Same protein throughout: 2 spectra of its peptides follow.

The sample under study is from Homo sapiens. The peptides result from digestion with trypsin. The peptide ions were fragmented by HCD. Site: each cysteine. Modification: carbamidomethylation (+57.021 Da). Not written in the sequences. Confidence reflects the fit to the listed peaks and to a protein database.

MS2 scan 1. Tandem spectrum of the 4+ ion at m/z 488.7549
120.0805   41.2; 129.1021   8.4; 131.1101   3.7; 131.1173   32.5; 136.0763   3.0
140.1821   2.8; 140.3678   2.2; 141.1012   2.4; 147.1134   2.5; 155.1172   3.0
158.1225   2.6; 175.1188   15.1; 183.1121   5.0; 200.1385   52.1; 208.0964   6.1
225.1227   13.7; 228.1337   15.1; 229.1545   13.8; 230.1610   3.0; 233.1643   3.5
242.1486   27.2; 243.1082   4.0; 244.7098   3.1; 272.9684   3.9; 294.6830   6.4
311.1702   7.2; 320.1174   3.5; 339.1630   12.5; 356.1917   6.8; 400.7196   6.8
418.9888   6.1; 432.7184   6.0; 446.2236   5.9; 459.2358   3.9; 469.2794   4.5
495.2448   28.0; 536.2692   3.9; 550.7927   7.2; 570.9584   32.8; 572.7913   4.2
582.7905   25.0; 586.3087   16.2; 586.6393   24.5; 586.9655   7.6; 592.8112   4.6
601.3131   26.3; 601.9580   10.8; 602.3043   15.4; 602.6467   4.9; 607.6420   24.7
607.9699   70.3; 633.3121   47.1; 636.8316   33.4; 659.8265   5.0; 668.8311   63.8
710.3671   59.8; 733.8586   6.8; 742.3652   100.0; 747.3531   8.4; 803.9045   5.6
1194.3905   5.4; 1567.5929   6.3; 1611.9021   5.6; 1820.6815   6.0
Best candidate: LQNIFATGKDM(+15.99)EERKR
How sure: 99%
Peak assignments: [(175.1188, "y1"), (230.1610, "y3²⁺"), (294.6830, "y4²⁺"), (432.7184, "y6²⁺"), (582.7905, "y9²⁺"), (633.3121, "y10²⁺"), (668.8311, "y11²⁺"), (446.2236, "y11³⁺"), (742.3652, "y12²⁺"), (495.2448, "y12³⁺"), (570.9584, "y14³⁺"), (242.1486, "b2"), (356.1917, "b3"), (469.2794, "b4"), (747.3531, "b13²⁺"), (400.7196, "y6-CH4SO²⁺"), (550.7927, "y9-CH4SO²⁺"), (601.3131, "y10-CH4SO²⁺"), (636.8316, "y11-CH4SO²⁺"), (659.8265, "y11-H2O²⁺"), (710.3671, "y12-CH4SO²⁺"), (733.8586, "y12-NH3²⁺"), (225.1227, "b2-NH3"), (339.1630, "b3-NH3"), (536.2692, "b10-NH3²⁺"), (200.1385, "internal NI-CO"), (228.1337, "internal NI"), (243.1082, "internal QN"), (120.0805, "Imm-F")]

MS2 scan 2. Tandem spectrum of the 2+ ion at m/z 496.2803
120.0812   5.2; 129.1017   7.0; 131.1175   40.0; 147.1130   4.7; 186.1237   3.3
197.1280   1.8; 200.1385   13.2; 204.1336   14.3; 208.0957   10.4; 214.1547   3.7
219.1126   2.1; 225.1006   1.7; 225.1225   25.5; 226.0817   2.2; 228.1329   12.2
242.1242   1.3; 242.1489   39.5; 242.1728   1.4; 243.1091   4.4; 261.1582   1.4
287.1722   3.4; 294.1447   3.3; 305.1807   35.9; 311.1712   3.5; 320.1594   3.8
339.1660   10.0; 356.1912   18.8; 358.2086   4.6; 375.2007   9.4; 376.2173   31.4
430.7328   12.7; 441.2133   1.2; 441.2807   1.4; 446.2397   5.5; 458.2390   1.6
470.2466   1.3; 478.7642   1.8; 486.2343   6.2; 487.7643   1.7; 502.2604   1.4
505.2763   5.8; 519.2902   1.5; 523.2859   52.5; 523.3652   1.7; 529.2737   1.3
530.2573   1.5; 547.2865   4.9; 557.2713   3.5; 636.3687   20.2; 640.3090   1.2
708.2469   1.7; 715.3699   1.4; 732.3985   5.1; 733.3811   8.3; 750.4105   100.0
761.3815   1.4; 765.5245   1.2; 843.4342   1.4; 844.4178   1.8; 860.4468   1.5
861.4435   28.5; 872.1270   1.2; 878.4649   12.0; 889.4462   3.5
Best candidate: LQNIFATGK
How sure: 99%
Peak assignments: [(147.1130, "y1"), (204.1336, "y2"), (305.1807, "y3"), (376.2173, "y4"), (523.2859, "y5"), (636.3687, "y6"), (750.4105, "y7"), (878.4649, "y8"), (242.1489, "b2"), (356.1912, "b3"), (129.1017, "y1-H2O"), (186.1237, "y2-H2O"), (287.1722, "y3-H2O"), (358.2086, "y4-H2O"), (505.2763, "y5-H2O"), (732.3985, "y7-H2O"), (733.3811, "y7-NH3"), (861.4435, "y8-NH3"), (430.7328, "y8-H2O²⁺"), (225.1225, "b2-NH3"), (339.1660, "b3-NH3"), (214.1547, "a2"), (487.7643, "prec-NH3²⁺"), (200.1385, "internal NI-CO"), (219.1126, "internal FA"), (228.1329, "internal NI"), (243.1091, "internal QN"), (261.1582, "internal IF"), (320.1594, "internal FAT"), (375.2007, "internal NIF"), (446.2397, "internal NIFA"), (120.0812, "Imm-F")]

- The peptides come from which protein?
  UPF0193 protein EVG1 (C22orf23, Q9BZE7).

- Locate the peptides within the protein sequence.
  LQNIFATGK (126-134), LQNIFATGKDMEERKR (126-141).

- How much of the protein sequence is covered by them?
  7% of the protein: 16 of 217 residues.